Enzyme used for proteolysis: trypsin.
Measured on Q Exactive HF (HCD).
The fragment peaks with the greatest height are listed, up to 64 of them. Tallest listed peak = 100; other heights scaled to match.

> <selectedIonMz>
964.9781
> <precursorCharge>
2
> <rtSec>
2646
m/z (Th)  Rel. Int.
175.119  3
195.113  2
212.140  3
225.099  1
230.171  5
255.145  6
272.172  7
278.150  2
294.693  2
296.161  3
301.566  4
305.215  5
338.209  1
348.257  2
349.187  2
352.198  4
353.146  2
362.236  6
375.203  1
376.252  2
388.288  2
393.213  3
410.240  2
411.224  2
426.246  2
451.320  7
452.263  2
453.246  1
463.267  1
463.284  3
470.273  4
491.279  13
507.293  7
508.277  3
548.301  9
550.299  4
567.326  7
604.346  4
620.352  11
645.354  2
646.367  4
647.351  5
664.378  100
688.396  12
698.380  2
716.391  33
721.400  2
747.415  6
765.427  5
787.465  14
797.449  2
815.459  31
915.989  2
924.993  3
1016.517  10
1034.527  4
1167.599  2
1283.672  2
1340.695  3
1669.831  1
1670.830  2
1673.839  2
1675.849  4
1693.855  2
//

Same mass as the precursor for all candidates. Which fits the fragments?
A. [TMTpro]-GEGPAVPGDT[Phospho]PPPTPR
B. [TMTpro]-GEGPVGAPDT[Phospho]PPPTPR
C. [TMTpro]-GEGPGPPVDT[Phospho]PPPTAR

A
Per candidate, the matched b and y ions number 11 for A, 9 for B and 5 for C.

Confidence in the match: 0.99
Matched peaks:
175.119 → y1
272.172 → y2
470.273 → y4
567.326 → y5
664.378 → y6
362.236 → b1
491.279 → b2
548.301 → b3
645.354 → b4
716.391 → b5
815.459 → b6
255.145 → y2-NH3
452.263 → y4-H2O
453.246 → y4-NH3
550.299 → y5-NH3
646.367 → y6-H2O
647.351 → y6-NH3
747.415 → y7-H3PO4
1016.517 → y10-H3PO4
1283.672 → y13-H3PO4
1340.695 → y14-H3PO4
698.380 → b5-H2O
797.449 → b6-H2O
1167.599 → b10-H3PO4
463.284 → a2
688.396 → a5
787.465 → a6
915.989 → p-H3PO4^2
195.113 → int. PP
278.150 → int. PPT-H2O
296.161 → int. PPT
393.213 → int. PPPT
305.215 → whole tag